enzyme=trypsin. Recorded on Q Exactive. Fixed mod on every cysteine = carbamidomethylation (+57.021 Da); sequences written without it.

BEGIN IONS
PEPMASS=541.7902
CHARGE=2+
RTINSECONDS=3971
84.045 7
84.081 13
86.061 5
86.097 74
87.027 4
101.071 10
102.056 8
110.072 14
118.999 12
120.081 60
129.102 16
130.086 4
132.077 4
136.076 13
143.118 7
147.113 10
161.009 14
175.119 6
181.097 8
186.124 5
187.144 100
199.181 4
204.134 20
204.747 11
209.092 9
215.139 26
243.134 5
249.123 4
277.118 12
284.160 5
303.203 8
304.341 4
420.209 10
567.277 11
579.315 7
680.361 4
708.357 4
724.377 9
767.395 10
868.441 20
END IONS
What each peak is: 147.113 -> y1, 204.134 -> y2, 420.209 -> y4, 567.277 -> y5, 680.361 -> y6, 767.395 -> y7, 868.441 -> y8, 215.139 -> b2, 129.102 -> y1-H2O, 130.086 -> y1-NH3, 186.124 -> y2-H2O, 187.144 -> a2, 84.045 -> imm E-H2O, 84.081 -> imm K-NH3, 86.097 -> imm L/I, 102.056 -> imm E, 120.081 -> imm F
Proposed sequence: TLTSIFSEGK
Assignment confidence: confident, 99%
Monoisotopic mass: 1081.5655 Da | Mass error: +0.3 ppm | Intensity explained: 69% | Bonds covered: 7 of 9 | Precursor neutral mass: 1081.566 Da